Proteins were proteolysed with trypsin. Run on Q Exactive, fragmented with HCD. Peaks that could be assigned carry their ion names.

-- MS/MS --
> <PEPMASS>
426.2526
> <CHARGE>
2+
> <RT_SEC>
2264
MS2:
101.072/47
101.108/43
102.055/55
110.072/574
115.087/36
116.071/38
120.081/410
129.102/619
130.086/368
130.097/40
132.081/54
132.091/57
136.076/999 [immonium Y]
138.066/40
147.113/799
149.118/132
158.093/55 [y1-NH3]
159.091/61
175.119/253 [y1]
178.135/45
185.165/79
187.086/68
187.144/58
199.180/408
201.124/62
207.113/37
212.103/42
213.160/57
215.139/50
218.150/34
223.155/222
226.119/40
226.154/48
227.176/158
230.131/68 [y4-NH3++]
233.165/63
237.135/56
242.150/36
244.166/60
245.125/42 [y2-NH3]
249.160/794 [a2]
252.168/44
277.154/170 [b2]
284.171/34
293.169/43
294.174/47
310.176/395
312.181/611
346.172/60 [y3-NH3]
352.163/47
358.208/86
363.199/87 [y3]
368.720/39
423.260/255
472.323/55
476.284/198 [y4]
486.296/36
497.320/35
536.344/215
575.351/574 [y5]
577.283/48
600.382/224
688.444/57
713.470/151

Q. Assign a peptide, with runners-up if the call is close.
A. YIVLTSR
Match probability: 0.99
Alternatives: none in contention

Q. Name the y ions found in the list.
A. y1, y3, y4 and y5.

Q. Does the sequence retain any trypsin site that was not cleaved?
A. Zero missed sites.

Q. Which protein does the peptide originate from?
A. Fatty acid synthase (FASN1, B7Z001), residues 1940 to 1946.